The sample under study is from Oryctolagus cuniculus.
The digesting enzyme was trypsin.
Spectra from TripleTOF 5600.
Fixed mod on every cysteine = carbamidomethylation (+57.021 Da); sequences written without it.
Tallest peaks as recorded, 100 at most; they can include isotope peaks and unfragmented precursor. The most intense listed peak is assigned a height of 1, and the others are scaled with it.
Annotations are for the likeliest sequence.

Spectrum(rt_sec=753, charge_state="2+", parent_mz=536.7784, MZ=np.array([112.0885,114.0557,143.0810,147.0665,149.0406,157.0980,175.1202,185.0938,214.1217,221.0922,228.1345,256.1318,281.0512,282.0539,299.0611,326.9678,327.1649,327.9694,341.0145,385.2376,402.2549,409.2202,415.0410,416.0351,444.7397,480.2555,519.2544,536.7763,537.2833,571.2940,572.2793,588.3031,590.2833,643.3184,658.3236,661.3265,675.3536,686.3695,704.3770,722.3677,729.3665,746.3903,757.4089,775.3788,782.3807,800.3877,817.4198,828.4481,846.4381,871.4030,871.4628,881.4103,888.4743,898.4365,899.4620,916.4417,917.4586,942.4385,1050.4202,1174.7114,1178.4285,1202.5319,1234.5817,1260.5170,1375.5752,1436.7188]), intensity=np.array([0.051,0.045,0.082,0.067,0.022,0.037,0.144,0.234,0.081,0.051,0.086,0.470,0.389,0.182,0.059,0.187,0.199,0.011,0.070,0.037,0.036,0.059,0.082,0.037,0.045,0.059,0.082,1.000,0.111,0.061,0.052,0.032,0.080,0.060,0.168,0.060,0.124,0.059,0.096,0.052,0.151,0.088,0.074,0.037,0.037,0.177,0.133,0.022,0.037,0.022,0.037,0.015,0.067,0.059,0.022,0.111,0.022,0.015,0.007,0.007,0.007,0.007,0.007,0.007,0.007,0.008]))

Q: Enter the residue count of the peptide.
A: Peptide length = 11 residues.

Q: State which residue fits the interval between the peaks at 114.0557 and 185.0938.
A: Here the gap is 71.0381, a match for alanine (A) with its residue mass of 71.0371.

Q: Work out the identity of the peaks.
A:
175.1202: y1
402.2549: y3
675.3536: y6
746.3903: y7
817.4198: y8
409.2202: y8²⁺
888.4743: y9
444.7397: y9²⁺
480.2555: y10²⁺
114.0557: b1
185.0938: b2
256.1318: b3
327.1649: b4
898.4365: b10
385.2376: y3-NH3
571.2940: y5-NH3
658.3236: y6-NH3
729.3665: y7-NH3
800.3877: y8-NH3
881.4103: b10-NH3
157.0980: a2
228.1345: a3
143.0810: internal AA
214.1217: internal AAA
112.0885: imm. R-NH3

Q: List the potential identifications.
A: (+42.01)-AAAAASGEARR [very high]

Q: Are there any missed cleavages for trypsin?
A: Missed sites: 1, after R10.

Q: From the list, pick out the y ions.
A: y1, y3, y6, y7, y8, y9 and y10.

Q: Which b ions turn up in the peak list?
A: b1, b2, b3, b4 and b10.